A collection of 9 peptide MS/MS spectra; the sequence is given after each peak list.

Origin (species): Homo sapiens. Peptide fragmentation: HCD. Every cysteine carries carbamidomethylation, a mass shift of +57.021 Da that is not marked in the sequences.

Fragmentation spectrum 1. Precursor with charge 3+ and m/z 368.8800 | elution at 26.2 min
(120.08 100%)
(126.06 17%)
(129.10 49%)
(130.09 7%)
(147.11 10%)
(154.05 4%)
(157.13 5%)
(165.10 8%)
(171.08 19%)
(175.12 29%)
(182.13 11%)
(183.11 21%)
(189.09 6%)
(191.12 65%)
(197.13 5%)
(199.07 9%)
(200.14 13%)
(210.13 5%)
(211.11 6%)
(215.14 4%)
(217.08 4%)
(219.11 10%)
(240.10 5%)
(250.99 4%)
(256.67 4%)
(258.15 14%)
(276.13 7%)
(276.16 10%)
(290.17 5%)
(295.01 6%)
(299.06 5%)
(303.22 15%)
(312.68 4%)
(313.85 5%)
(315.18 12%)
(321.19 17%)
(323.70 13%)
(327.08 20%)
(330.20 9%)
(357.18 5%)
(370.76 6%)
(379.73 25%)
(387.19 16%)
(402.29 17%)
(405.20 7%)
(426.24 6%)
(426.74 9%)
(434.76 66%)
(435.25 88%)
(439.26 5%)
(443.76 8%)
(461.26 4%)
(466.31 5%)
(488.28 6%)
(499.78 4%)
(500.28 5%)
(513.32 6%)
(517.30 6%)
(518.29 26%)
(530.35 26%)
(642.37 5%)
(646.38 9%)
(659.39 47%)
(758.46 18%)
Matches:
#1 AFQVEQVKR | 0.99
Chemical formula: C49H81N15O14
Share of listed intensity explained: 57%
Bonds covered: 8 of 8
Order not fixed by the main ion series: none
Fragment matches:
175.12  y1
303.22  y2
402.29  y3
530.35  y4
659.39  y5
330.20  y5(2+)
758.46  y6
379.73  y6(2+)
443.76  y7(2+)
517.30  y8(2+)
219.11  b2
513.32  y4-NH3
642.37  y5-NH3
321.19  y5-H2O(2+)
434.76  y7-H2O(2+)
435.25  y7-NH3(2+)
191.12  a2
357.18  int(QVE)
120.08  imm(F)

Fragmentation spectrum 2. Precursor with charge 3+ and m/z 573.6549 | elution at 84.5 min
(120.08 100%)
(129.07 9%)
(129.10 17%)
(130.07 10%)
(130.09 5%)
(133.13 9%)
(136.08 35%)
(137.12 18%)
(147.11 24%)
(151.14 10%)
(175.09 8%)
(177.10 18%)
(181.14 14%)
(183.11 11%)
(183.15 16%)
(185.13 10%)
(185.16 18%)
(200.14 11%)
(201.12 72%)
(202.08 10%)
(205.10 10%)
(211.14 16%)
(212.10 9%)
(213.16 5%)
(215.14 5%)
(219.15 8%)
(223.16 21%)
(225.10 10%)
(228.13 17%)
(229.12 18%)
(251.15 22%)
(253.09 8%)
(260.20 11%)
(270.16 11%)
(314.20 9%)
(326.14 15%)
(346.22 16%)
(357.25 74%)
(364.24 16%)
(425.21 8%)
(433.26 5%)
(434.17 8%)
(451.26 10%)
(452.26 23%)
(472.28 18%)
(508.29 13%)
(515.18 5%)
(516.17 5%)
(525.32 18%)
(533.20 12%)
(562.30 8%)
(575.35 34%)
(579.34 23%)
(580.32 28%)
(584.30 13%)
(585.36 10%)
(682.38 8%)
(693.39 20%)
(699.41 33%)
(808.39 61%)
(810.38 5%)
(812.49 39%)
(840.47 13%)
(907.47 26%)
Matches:
#1 HILSGQGDVLNIDPLK | 0.99
Chemical formula: C76H127N21O24
Share of listed intensity explained: 37%
Bonds covered: 12 of 15
Order not fixed by the main ion series: H1-I2, Q6-D8
Fragment matches:
147.11  y1
260.20  y2
357.25  y3
472.28  y4
585.36  y5
699.41  y6
812.49  y7
251.15  b2
364.24  b3
451.26  b4
508.29  b5
808.39  b8
907.47  b9
129.10  y1-H2O
130.09  y1-NH3
682.38  y6-NH3
346.22  b3-H2O
433.26  b4-H2O
223.16  a2

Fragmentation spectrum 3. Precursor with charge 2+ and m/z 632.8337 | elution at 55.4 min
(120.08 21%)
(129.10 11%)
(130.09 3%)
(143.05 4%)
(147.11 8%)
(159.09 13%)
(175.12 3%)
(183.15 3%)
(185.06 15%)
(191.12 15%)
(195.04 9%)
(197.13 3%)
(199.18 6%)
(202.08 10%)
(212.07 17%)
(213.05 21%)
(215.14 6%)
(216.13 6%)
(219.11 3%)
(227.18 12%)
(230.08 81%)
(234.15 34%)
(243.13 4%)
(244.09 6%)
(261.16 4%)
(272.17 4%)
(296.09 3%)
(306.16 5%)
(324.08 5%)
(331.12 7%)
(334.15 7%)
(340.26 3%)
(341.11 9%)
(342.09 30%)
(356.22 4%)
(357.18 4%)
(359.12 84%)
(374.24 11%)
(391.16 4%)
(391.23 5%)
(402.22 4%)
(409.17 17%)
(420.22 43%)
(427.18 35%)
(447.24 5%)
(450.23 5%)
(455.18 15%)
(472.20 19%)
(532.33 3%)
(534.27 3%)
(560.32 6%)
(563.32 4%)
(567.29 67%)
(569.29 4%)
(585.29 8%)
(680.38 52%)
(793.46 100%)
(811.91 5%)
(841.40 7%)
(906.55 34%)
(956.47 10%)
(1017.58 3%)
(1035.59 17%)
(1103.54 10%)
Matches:
#1 DNEILIFWSK | 0.99
Chemical formula: C60H89N13O17
Share of listed intensity explained: 82%
Bonds covered: 8 of 9
Order not fixed by the main ion series: D1-N2
Fragment matches:
147.11  y1
234.15  y2
420.22  y3
567.29  y4
680.38  y5
793.46  y6
906.55  y7
1035.59  y8
230.08  b2
359.12  b3
472.20  b4
585.29  b5
129.10  y1-H2O
130.09  y1-NH3
216.13  y2-H2O
402.22  y3-H2O
1017.58  y8-H2O
212.07  b2-H2O
213.05  b2-NH3
341.11  b3-H2O
342.09  b3-NH3
455.18  b4-NH3
202.08  a2
331.12  a3
199.18  int(IL-CO)
215.14  int(EI-CO)
227.18  int(IL)
243.13  int(EI)
244.09  int(NE)
261.16  int(IF)
306.16  int(FW-CO)
334.15  int(FW)
340.26  int(ILI)
356.22  int(EIL)
357.18  int(NEI)
374.24  int(LIF)
447.24  int(IFW)
534.27  int(IFWS)
560.32  int(LIFW)
120.08  imm(F)
159.09  imm(W)

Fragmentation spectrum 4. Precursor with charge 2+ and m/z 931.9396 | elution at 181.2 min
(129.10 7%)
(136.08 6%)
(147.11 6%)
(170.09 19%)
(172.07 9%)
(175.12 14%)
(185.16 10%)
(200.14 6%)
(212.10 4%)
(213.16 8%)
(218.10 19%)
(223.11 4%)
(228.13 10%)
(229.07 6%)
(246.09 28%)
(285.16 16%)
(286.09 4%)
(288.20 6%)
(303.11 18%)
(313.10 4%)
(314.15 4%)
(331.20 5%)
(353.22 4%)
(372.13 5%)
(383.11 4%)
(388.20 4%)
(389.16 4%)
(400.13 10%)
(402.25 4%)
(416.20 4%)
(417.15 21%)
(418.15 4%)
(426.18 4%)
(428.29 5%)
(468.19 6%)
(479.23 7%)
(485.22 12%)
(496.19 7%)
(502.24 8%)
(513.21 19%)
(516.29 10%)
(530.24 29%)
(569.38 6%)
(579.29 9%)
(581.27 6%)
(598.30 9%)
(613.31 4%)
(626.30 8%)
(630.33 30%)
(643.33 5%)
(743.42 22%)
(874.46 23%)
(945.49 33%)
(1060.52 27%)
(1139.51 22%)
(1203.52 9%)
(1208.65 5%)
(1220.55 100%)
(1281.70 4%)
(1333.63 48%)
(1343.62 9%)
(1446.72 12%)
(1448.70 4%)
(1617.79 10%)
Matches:
#1 NMGNLICDAMINNNLR | 0.99
Chemical formula: C74H127N25O25S3
Share of listed intensity explained: 72%
Bonds covered: 14 of 15
Order not fixed by the main ion series: N1-M2
Fragment matches:
175.12  y1
288.20  y2
402.25  y3
516.29  y4
630.33  y5
743.42  y6
874.46  y7
945.49  y8
1060.52  y9
1220.55  y10
1333.63  y11
1446.72  y12
1617.79  y14
246.09  b2
303.11  b3
417.15  b4
530.24  b5
643.33  b6
613.31  y5-NH3
1203.52  y10-NH3
229.07  b2-NH3
286.09  b3-NH3
400.13  b4-NH3
513.21  b5-NH3
626.30  b6-NH3
218.10  a2
502.24  a5
172.07  int(GN)
200.14  int(NL-CO)
228.13  int(NL)
285.16  int(GNL)
416.20  int(MGNL)

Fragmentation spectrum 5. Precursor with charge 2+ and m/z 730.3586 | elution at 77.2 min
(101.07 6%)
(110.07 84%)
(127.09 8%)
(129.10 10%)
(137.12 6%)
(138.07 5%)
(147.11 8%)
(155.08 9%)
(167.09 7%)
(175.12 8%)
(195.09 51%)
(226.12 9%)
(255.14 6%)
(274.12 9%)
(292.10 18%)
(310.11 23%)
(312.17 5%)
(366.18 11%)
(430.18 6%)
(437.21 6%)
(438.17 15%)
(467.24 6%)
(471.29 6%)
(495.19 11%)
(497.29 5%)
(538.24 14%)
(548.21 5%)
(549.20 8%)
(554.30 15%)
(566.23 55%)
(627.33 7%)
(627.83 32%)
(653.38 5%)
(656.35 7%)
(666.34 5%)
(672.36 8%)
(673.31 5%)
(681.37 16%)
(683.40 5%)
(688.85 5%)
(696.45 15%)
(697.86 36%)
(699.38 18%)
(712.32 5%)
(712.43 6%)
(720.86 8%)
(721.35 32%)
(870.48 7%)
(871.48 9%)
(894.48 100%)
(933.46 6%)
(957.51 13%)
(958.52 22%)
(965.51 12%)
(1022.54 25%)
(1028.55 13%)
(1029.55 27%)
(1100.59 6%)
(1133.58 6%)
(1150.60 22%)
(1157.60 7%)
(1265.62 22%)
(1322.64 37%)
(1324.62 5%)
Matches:
#1 HGDQGAPGSVGPAGPR | 0.99
Chemical formula: C60H94N22O21
Share of listed intensity explained: 63%
Bonds covered: 10 of 15
Order not fixed by the main ion series: P7-S9, P12-P15
Fragment matches:
175.12  y1
497.29  y5
554.30  y6
653.38  y7
894.48  y10
965.51  y11
1022.54  y12
1150.60  y13
1265.62  y14
1322.64  y15
195.09  b2
310.11  b3
438.17  b4
495.19  b5
566.23  b6
255.14  y2-NH3
312.17  y3-NH3
1133.58  y13-NH3
292.10  b3-H2O
549.20  b6-NH3
167.09  a2
538.24  a6
721.35  precursor-H2O(2+)
127.09  int(PG-CO)
155.08  int(PG)
226.12  int(GAP)
101.07  imm(Q)
110.07  imm(H)

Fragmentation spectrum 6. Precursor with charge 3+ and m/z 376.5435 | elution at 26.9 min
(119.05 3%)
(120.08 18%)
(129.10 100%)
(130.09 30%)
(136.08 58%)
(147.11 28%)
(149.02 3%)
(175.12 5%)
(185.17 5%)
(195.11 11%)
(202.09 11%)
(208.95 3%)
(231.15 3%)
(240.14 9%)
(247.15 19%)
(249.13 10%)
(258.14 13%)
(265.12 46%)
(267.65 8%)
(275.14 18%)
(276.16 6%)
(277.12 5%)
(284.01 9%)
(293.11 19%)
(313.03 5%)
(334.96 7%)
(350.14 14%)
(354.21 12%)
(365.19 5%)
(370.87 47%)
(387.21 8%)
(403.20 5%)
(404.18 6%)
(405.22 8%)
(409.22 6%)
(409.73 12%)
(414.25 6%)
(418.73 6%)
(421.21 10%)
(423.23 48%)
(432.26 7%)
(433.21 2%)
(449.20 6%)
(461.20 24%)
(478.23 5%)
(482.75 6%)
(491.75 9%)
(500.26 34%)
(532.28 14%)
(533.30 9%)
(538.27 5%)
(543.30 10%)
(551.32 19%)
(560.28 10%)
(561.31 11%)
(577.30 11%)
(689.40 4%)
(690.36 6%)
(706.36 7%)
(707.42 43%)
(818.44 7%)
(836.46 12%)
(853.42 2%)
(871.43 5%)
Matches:
#1 KYEGVKFEK | 0.99
Chemical formula: C53H82N12O15
Share of listed intensity explained: 80%
Bonds covered: 7 of 8
Order not fixed by the main ion series: F7-E8
Fragment matches:
147.11  y1
423.23  y3
551.32  y4
276.16  y4(2+)
707.42  y6
354.21  y6(2+)
836.46  y7
418.73  y7(2+)
500.26  y8(2+)
421.21  b3
478.23  b4
577.30  b5
129.10  y1-H2O
130.09  y1-NH3
258.14  y2-H2O
405.22  y3-H2O
267.65  y4-NH3(2+)
689.40  y6-H2O
818.44  y7-H2O
409.73  y7-H2O(2+)
491.75  y8-NH3(2+)
275.14  b2-NH3
403.20  b3-H2O
404.18  b3-NH3
461.20  b4-NH3
560.28  b5-NH3
482.75  b8-NH3(2+)
370.87  precursor-NH3(3+)
249.13  int(FE-CO)
265.12  int(YE-CO)
277.12  int(FE)
293.11  int(YE)
350.14  int(YEG)
432.26  int(GVKF)
449.20  int(YEGV)
120.08  imm(F)
136.08  imm(Y)

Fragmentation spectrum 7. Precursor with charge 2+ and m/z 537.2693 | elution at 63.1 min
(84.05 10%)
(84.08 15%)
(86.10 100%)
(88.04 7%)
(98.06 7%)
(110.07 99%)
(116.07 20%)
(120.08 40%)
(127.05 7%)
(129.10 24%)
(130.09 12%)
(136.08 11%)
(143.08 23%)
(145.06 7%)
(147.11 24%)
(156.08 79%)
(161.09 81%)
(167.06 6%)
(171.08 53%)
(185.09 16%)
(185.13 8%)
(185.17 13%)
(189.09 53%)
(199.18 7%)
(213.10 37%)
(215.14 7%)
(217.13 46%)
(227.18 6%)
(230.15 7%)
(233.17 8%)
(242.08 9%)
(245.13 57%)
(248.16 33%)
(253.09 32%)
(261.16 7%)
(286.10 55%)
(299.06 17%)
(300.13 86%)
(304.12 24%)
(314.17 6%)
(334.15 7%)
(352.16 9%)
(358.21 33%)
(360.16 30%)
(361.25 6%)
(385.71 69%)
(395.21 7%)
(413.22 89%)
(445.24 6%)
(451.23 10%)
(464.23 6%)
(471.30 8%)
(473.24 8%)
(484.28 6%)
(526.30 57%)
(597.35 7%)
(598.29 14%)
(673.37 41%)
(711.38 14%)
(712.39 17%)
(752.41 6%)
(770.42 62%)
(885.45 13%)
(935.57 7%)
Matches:
#1 TSDPFILSGH | 0.99
Chemical formula: C48H72N12O16
Share of listed intensity explained: 76%
Bonds covered: 8 of 9
Order not fixed by the main ion series: T1-S2
Fragment matches:
156.08  y1
213.10  y2
300.13  y3
413.22  y4
526.30  y5
673.37  y6
770.42  y7
385.71  y7(2+)
885.45  y8
189.09  b2
304.12  b3
395.21  y4-H2O
752.41  y7-H2O
171.08  b2-H2O
286.10  b3-H2O
161.09  a2
127.05  int(SG-H2O)
145.06  int(SG)
199.18  int(IL-CO)
217.13  int(PF-CO)
227.18  int(IL)
233.17  int(FI-CO)
245.13  int(PF)
261.16  int(FI)
358.21  int(PFI)
360.16  int(DPF)
471.30  int(PFIL)
473.24  int(DPFI)
86.10  imm(L/I)
88.04  imm(D)
110.07  imm(H)
120.08  imm(F)

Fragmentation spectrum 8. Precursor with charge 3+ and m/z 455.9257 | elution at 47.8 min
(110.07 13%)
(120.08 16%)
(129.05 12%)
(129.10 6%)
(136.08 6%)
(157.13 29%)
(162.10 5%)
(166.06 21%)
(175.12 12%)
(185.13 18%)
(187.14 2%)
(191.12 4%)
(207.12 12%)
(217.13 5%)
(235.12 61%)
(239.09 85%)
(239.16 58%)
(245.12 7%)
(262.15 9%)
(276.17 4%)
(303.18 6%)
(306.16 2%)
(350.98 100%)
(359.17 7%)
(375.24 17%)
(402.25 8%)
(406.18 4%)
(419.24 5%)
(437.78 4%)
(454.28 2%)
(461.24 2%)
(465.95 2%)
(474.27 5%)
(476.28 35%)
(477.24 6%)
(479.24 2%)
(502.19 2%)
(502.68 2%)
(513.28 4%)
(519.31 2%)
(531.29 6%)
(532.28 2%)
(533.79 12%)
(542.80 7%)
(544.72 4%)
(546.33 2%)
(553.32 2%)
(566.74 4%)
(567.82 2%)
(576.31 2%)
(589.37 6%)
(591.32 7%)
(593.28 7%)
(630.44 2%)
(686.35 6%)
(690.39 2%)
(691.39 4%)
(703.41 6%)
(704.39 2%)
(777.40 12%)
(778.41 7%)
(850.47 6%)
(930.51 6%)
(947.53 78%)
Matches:
#1 LAPHPFNITISR | 0.99
Chemical formula: C63H100N18O16
Share of listed intensity explained: 41%
Bonds covered: 10 of 11
Order not fixed by the main ion series: L1-A2
Fragment matches:
175.12  y1
262.15  y2
375.24  y3
476.28  y4
589.37  y5
703.41  y6
850.47  y7
947.53  y8
474.27  y8(2+)
542.80  y9(2+)
591.32  y10(2+)
185.13  b2
419.24  b4
777.40  b7
245.12  y2-NH3
930.51  y8-NH3
533.79  y9-H2O(2+)
157.13  a2
306.16  int(APH)
359.17  int(PFN)
479.24  int(PHPF)
593.28  int(PHPFN)
110.07  imm(H)
120.08  imm(F)

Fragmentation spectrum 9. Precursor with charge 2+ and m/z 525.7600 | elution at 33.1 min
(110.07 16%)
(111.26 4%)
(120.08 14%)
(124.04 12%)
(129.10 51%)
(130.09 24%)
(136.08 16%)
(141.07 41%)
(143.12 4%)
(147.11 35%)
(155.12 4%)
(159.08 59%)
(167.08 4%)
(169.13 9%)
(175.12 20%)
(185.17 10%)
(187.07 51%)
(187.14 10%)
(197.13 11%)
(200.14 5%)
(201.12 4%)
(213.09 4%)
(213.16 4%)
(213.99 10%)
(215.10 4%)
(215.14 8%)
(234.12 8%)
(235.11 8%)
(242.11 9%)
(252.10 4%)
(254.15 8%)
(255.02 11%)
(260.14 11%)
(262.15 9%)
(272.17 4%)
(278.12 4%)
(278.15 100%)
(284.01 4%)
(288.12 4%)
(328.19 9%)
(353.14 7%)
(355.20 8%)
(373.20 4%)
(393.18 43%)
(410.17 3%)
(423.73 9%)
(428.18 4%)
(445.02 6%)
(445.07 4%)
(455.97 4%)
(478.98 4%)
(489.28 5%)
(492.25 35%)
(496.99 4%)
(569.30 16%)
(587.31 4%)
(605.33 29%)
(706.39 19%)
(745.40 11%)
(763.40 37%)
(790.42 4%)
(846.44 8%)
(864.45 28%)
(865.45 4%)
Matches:
#1 GETGTLVDMK | 0.99
Chemical formula: C43H75N11O17S
Share of listed intensity explained: 67%
Bonds covered: 8 of 9
Order not fixed by the main ion series: G1-E2
Fragment matches:
147.11  y1
278.15  y2
393.18  y3
492.25  y4
605.33  y5
706.39  y6
763.40  y7
864.45  y8
187.07  b2
288.12  b3
129.10  y1-H2O
130.09  y1-NH3
260.14  y2-H2O
745.40  y7-H2O
373.20  y7-H2O(2+)
846.44  y8-H2O
423.73  y8-H2O(2+)
428.18  b5-H2O
159.08  a2
185.17  int(LV-CO)
187.14  int(TL-CO)
197.13  int(TL-H2O)
213.16  int(LV)
215.10  int(VD)
215.14  int(TL)
328.19  int(LVD)